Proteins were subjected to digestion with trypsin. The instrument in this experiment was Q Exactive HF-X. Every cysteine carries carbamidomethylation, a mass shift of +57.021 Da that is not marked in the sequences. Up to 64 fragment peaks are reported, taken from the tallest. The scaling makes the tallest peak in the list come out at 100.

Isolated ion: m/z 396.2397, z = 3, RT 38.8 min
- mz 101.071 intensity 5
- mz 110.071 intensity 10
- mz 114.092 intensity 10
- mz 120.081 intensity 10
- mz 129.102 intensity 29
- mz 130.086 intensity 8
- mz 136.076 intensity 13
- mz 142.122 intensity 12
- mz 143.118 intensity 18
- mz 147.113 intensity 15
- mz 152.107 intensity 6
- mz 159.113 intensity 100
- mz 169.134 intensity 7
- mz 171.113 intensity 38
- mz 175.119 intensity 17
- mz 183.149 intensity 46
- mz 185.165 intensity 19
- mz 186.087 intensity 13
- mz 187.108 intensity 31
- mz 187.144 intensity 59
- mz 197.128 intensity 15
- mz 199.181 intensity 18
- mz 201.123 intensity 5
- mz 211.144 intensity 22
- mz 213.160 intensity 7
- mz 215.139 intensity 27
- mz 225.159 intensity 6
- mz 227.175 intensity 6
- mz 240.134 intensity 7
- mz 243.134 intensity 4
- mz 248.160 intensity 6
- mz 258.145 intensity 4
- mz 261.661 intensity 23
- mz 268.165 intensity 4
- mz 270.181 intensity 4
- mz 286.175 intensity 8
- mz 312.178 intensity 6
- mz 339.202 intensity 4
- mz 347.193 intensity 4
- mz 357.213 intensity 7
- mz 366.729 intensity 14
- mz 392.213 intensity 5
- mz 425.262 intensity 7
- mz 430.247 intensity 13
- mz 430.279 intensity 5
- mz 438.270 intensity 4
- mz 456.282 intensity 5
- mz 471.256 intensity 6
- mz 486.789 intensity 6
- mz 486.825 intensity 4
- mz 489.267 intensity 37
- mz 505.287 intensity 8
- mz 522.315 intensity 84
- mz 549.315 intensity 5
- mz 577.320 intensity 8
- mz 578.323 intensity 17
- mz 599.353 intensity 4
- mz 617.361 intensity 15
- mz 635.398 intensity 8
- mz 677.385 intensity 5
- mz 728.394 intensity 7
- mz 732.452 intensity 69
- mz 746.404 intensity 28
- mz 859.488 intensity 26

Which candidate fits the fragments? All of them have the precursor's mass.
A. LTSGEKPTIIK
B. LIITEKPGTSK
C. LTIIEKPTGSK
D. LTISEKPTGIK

C, LTIIEKPTGSK.

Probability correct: 99%
Peak identities:
mz,ion
129.102,y1-H2O
130.086,y1-NH3
147.113,y1
187.144,a2
197.128,b2-H2O
215.139,b2
392.213,y4
430.247,y8^2+
471.256,y5-H2O
486.789,y9^2+
489.267,y5
599.353,y6-H2O
617.361,y6
728.394,y7-H2O
746.404,y7
859.488,y8